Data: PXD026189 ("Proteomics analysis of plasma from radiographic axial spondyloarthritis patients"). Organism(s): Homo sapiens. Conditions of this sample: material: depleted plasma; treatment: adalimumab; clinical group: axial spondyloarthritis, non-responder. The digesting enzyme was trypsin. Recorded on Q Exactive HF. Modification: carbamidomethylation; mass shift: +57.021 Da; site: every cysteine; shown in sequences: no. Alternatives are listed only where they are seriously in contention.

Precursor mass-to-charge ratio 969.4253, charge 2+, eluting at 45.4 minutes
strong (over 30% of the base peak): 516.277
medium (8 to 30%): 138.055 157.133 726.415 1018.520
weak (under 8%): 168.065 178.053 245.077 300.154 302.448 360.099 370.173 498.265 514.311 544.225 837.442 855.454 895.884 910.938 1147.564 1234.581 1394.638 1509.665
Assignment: AIDEDCSQ[Deamidated]YEPIPGSQK 0.99
Mods: deamidation on Q8 | Calculated mass: 1936.8360 Da | Bonds covered: 9 of 16 | Stretches of unproven order: A1-D3, P11-I12, P13-K17
Assigned peaks:
516.277 → y5
726.415 → y7
855.454 → y8
1018.520 → y9
1147.564 → y10
1234.581 → y11
1394.638 → y12
1509.665 → y13
300.154 → b3
544.225 → b5
498.265 → y5-H2O
837.442 → y8-H2O
157.133 → a2
245.077 → internal DE
370.173 → internal PGSQ